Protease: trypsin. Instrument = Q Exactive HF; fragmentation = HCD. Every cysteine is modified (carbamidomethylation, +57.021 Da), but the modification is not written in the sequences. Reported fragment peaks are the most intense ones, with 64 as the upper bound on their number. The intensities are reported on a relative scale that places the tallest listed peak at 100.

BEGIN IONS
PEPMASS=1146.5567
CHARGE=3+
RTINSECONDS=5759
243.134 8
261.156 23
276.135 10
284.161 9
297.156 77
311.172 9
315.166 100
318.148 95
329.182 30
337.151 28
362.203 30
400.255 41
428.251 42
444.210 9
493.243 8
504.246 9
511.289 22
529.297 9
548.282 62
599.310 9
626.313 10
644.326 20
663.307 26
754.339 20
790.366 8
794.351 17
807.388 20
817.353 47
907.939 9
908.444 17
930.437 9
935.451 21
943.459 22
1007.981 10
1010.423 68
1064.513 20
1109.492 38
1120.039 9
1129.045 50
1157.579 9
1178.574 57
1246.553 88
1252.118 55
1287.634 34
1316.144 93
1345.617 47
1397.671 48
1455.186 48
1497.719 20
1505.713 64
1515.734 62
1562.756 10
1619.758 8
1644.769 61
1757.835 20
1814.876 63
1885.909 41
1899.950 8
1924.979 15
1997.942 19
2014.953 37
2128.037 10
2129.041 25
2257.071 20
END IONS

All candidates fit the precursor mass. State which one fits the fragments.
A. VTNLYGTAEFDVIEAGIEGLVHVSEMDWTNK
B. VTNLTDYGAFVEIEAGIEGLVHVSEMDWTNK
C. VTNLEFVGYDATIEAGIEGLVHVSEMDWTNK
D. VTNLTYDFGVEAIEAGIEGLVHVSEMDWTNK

B

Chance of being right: 0.99
Explained peaks:
243.134 int EI
261.156 y(2)
276.135 int GAF
297.156 b(3)-H2O
311.172 int TNL-H2O
315.166 b(3)
329.182 int TNL
362.203 y(3)
400.255 a(4)
428.251 b(4)
444.210 int NLTD
511.289 b(5)-H2O
529.297 b(5)
548.282 y(4)
626.313 b(6)-H2O
644.326 b(6)
663.307 y(5)
790.366 b(7)-NH3
794.351 y(6)
807.388 b(7)
907.939 y(16)++
908.444 y(16)++ iso1
935.451 b(9)
943.459 y(17)++
1007.981 y(18)++
1010.423 y(8)
1064.513 y(19)++
1109.492 y(9)
1120.039 y(20)-H2O++
1129.045 y(20)++
1178.574 y(21)++
1246.553 y(10)
1252.118 y(22)++
1287.634 y(23)++
1316.144 y(24)++
1345.617 y(11)
1397.671 y(25)++
1455.186 y(26)++
1497.719 y(13)-H2O
1505.713 y(27)++
1515.734 y(13)
1644.769 y(14)
1814.876 y(16)
1885.909 y(17)
1997.942 y(18)-NH3
2014.953 y(18)
2128.037 y(19)
2129.041 y(19) iso1
2257.071 y(20)